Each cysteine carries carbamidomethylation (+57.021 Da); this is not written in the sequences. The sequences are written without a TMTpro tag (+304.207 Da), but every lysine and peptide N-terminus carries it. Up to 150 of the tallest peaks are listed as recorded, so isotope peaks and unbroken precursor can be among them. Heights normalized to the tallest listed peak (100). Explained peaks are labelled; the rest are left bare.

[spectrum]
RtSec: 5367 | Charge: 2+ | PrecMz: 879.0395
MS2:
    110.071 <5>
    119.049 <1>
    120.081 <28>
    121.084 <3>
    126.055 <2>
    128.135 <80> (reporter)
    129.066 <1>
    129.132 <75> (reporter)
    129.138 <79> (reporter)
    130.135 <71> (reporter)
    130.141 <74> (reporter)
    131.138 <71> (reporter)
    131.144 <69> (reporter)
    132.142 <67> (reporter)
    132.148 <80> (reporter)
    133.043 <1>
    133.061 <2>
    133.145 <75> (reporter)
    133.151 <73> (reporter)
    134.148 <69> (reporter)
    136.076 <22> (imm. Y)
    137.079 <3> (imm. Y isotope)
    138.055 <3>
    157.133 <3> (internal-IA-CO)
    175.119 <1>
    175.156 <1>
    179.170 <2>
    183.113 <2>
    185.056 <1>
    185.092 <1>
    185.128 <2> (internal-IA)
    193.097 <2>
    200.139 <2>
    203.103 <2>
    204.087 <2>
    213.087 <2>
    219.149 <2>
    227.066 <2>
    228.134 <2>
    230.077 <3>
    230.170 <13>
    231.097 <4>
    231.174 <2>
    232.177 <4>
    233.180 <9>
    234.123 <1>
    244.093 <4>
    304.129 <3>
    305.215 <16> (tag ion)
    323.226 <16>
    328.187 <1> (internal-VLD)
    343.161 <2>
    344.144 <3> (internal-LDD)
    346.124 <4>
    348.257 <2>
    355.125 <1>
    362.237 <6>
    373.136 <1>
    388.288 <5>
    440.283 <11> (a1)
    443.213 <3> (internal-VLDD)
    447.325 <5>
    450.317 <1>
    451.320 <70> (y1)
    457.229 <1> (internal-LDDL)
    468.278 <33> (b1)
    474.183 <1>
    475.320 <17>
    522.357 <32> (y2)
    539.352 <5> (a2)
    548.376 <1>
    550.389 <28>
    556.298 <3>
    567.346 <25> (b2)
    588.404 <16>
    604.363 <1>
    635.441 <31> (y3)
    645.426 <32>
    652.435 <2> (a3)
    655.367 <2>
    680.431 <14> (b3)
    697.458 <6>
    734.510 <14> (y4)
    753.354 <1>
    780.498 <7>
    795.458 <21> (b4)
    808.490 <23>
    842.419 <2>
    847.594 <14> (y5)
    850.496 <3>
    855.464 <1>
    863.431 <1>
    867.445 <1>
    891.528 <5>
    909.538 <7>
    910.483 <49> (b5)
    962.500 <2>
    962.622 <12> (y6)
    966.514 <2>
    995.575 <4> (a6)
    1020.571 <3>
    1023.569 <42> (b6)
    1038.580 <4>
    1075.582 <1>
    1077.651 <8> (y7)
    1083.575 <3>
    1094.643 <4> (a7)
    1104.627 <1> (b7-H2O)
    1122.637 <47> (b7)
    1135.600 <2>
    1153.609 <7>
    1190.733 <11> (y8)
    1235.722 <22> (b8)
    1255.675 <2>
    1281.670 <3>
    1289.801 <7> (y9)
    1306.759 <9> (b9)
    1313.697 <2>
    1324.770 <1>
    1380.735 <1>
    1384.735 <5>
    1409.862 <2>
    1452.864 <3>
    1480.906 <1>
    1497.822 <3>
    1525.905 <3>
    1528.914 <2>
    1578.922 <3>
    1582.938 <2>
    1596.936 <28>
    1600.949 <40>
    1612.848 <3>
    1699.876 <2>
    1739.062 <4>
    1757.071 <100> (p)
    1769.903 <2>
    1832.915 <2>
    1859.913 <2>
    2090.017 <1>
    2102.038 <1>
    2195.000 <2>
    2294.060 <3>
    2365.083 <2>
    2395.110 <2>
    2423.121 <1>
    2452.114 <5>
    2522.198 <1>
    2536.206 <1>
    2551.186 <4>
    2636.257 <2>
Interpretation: YVLDDLVIAK (99%)
Modifications: only the fixed ones
Precursor error: +0.7 ppm
Cleavages seen: 9 of 9
Protein: Exocyst complex component 3 (Exoc3, Q62825)

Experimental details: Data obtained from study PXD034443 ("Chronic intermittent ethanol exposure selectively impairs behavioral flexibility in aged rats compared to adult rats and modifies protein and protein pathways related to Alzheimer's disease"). Species of origin: Rattus norvegicus. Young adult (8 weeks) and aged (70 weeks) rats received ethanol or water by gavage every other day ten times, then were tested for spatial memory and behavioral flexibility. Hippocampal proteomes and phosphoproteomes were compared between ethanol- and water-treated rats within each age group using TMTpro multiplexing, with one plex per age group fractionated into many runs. Conditions of this sample: material: hippocampus; time: aged (70 weeks old at start); tmt mix: ethanol gavage and water gavage rats; fraction: 8. The protease used was trypsin. The mass spectrometer was Q Exactive HF.